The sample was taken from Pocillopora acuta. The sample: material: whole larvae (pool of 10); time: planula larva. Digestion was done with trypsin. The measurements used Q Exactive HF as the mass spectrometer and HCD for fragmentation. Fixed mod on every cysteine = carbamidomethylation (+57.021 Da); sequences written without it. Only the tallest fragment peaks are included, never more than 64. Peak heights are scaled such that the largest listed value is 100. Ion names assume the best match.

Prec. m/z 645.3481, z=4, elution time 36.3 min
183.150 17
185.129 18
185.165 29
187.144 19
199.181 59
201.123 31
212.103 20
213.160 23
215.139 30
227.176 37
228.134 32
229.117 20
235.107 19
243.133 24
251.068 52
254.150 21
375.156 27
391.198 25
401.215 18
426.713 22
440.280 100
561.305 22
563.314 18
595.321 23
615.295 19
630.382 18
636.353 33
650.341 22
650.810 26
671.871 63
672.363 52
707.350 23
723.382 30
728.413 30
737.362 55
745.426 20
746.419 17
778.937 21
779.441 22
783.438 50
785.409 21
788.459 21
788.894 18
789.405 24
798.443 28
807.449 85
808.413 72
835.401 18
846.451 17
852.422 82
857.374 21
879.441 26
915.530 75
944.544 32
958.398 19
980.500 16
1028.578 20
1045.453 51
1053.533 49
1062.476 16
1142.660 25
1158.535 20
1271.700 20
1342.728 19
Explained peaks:
- 745.426: y(6)
- 915.530: y(8)
- 1142.660: y(10)
- 1271.700: y(11)
- 636.353: y(11)++
- 1342.728: y(12)
- 671.871: y(12)++
- 728.413: y(13)++
- 778.937: y(14)++
- 807.449: y(15)++
- 212.103: b(2)
- 595.321: b(6)
- 723.382: b(7)
- 852.422: b(8)
- 426.713: b(8)++
- 563.314: y(10)-NH3++
- 798.443: y(15)-H2O++
- 835.401: b(8)-NH3
- 779.441: y(14)++ iso1
Candidate: NPKPSAQEIGTLAENLGLDKEVVR (good, 90%)
Elemental formula: C111H188N32O38; Intensity explained: 33%